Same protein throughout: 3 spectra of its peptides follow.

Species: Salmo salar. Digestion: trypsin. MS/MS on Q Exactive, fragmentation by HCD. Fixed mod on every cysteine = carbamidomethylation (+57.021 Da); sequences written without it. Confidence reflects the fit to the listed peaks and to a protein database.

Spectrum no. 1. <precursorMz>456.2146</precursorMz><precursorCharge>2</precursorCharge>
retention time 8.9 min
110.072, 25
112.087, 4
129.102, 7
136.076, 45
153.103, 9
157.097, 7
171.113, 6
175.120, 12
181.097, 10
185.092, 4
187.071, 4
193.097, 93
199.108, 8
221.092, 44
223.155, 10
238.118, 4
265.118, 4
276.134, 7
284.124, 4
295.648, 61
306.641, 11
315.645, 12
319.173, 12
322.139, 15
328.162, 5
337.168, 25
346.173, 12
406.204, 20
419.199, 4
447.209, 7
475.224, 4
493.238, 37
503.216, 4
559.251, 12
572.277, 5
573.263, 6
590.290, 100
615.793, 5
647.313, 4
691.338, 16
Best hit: GYTPSSGSR, 99%
Interpreted peaks: 112.087 [Imm-R-NH3]; 136.076 [Imm-Y]; 157.097 [int PS-CO]; 171.113 [int TP-CO]; 175.120 [y1]; 181.097 [int TP-H2O]; 185.092 [int PS]; 193.097 [a2]; 199.108 [int TP]; 221.092 [b2]; 238.118 [y5-H2O²⁺]; 265.118 [int YT]; 295.648 [y6²⁺]; 319.173 [y3]; 322.139 [b3]; 337.168 [y7-H2O²⁺]; 346.173 [y7²⁺]; 406.204 [y4]; 419.199 [b4]; 447.209 [prec-H2O²⁺]; 475.224 [y5-H2O]; 493.238 [y5]; 572.277 [y6-H2O]; 573.263 [y6-NH3]; 590.290 [y6]; 691.338 [y7]

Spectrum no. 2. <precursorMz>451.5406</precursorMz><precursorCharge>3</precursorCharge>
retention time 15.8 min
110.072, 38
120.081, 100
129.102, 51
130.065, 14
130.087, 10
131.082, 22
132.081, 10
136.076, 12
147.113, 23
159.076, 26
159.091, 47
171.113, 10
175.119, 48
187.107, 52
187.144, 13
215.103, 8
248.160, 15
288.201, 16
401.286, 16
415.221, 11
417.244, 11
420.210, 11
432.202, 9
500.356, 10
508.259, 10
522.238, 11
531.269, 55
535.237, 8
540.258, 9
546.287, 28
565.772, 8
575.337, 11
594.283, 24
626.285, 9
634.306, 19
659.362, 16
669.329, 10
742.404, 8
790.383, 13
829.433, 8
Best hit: TGDWSM[+15.9949]KPVCR, 99%
Interpreted peaks: 131.082 [a2]; 159.076 [b2]; 159.091 [Imm-W]; 175.119 [y1]; 508.259 [y8-CH4SO²⁺]; 531.269 [y4]; 540.258 [y8²⁺]; 594.283 [y10-CH4SO²⁺]; 626.285 [y10²⁺]; 659.362 [y5]; 742.404 [y6-CH4SO]; 829.433 [y7-CH4SO]

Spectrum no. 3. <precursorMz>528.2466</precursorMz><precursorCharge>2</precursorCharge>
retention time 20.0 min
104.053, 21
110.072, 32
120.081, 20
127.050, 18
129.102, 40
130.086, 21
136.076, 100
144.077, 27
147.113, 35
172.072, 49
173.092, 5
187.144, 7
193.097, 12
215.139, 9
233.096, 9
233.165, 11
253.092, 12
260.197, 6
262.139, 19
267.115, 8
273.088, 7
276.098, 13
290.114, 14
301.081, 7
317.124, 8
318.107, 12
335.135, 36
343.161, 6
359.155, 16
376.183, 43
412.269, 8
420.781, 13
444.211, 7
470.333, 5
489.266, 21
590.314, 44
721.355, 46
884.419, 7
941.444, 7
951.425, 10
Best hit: NGYMTINDK, 99%
Interpreted peaks: 104.053 [Imm-M]; 129.102 [y1-H2O]; 130.086 [y1-NH3]; 136.076 [Imm-Y]; 144.077 [a2]; 147.113 [y1]; 172.072 [b2]; 187.144 [int TI-CO]; 215.139 [int TI]; 233.096 [int MT]; 262.139 [y2]; 317.124 [b3-H2O]; 318.107 [b3-NH3]; 335.135 [b3]; 343.161 [int IND]; 359.155 [y3-NH3]; 376.183 [y3]; 444.211 [int TIND]; 489.266 [y4]; 590.314 [y5]; 721.355 [y6]; 884.419 [y7]; 941.444 [y8]

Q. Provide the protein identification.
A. Beta-2-glycoprotein 1 (APOH, C0H7U1).

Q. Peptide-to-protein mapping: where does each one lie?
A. GYTPSSGSR (56-64), NGYMTINDK (215-223), TGDWSMKPVCR (253-263).

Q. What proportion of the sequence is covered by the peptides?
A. 29 of 350 residues covered (8%).